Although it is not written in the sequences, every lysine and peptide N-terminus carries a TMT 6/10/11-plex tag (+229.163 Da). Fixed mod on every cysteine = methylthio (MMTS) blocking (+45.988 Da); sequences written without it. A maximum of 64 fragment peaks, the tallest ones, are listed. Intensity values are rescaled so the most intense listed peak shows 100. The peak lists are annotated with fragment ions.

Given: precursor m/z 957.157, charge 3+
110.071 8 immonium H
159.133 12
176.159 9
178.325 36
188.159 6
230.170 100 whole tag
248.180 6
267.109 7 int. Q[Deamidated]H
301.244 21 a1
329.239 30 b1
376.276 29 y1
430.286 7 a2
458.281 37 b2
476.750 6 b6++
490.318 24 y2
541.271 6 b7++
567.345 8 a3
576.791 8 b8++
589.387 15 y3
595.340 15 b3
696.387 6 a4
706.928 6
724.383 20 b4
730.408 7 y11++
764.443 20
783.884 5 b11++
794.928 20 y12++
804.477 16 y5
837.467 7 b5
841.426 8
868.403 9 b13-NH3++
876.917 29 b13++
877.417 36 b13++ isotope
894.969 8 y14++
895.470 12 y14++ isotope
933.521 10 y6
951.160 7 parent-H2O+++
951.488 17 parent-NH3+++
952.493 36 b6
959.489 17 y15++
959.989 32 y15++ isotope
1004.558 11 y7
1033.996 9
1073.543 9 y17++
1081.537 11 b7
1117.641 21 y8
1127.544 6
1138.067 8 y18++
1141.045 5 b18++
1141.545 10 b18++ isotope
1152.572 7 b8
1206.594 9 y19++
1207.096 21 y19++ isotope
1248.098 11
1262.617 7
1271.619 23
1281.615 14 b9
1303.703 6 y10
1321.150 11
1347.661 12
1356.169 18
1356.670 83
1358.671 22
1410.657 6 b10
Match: VQ[Deamidated]HELDEAEERADIAESQVNK
Reliability: secure
Modifications: deamidation on Q2
Elemental formula: C115[13C]8H199N31[15N]2O45
Theoretical neutral mass: 2868.4507 Da
Share of listed intensity explained: 71%
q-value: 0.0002
Precursor neutral mass: 2868.449 Da
Order taken from the database: A12-D13, S17-Q18

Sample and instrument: The analysed material came from Mus musculus. Sample conditions: strain: C57BL/6J; material: quadriceps muscle; extract: TiO2 phosphopeptide enrichment (acetyl-lysine flow-through); sex: female; mixed groups: young, aged, aged + Corylin, pooled reference. Digested with trypsin. The data come from Orbitrap Fusion Lumos.